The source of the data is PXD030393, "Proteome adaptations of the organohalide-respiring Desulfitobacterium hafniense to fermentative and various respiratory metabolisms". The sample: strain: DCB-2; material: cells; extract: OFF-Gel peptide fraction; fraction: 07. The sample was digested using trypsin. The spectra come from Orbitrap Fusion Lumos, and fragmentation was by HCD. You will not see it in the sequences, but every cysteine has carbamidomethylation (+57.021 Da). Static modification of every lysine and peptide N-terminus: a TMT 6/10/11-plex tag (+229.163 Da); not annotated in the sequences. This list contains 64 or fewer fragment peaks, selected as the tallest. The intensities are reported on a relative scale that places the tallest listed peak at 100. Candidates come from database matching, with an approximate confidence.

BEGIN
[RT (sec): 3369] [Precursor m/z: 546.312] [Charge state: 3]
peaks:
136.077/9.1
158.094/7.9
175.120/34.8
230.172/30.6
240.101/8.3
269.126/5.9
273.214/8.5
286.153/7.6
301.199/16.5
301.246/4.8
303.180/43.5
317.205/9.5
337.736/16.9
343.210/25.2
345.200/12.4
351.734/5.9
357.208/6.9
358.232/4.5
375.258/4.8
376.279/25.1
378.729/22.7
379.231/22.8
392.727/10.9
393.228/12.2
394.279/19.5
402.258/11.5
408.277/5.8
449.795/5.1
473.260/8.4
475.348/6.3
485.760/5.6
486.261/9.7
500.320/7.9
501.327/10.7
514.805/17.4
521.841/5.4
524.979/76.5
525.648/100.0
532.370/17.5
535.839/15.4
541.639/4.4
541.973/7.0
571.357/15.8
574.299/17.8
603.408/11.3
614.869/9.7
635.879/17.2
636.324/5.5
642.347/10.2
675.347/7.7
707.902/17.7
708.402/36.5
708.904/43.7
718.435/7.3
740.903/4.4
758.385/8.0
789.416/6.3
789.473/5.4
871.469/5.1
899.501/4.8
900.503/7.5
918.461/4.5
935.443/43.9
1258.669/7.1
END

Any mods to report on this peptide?
Yes, it carries oxidation on M4.

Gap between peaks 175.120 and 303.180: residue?
The gap equals 128.060 and corresponds to glutamine (Q), which has a residue mass of 128.059.

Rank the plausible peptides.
{"DKLM(ox)TAAEQR": 0.99}

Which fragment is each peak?
175.120 [y1], 303.180 [y2], 574.299 [y5], 675.347 [y6], 345.200 [b1], 351.734 [b2^2+], 408.277 [b3^2+], 158.094 [y1-17], 286.153 [y2-17], 758.385 [y7-64], 871.469 [y8-64], 317.205 [a1], 524.979 [parent-64^3+], 230.172 [cleaved tag]

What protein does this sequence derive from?
Trigger factor 1 (tig1, Q24SJ8), residues 273 to 282.